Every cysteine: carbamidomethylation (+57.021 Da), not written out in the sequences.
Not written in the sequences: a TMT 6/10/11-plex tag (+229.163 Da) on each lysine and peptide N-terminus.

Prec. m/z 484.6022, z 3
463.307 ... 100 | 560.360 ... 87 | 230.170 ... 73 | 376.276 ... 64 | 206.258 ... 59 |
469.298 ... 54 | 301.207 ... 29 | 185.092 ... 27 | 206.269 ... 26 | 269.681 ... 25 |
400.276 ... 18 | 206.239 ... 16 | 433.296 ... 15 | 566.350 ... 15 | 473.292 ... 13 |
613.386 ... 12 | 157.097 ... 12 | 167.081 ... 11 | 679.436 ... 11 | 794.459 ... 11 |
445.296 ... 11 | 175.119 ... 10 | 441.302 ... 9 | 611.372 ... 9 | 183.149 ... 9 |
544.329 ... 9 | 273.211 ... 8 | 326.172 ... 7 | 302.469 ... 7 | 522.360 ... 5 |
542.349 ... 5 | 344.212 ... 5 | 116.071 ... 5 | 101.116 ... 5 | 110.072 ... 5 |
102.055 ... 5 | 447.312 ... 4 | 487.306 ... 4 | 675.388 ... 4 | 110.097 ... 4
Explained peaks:
157.097  internal PS-CO
167.081  internal PS-H2O
185.092  internal PS
230.170  cleaved tag
273.211  a1
301.207  b1
326.172  internal PLD
376.276  y1
400.276  b2
445.296  y2-H2O
463.307  y2
469.298  b3-H3PO4
542.349  y3-H2O
560.360  y3
566.350  b4-H3PO4
675.388  y4
679.436  b5-H3PO4
794.459  b6-H3PO4
Candidates:
1. AVS[Phospho]PLDPSK	0.99
Theoretical neutral mass: 1450.7838 Da
Error: +0.6 ppm
Bonds covered: 6 of 8
From protein: AT-rich interactive domain-containing protein 5B (ARID5B, Q14865)
Protein positions: 1030-1038
Species: Homo sapiens
Measured neutral mass: 1450.785 Da

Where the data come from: Sample source (organism): Homo sapiens. Sample details: strain: MCF-7; material: cells; mixed conditions: estrogen; estrogen plus rapamycin. Data were collected on Q Exactive.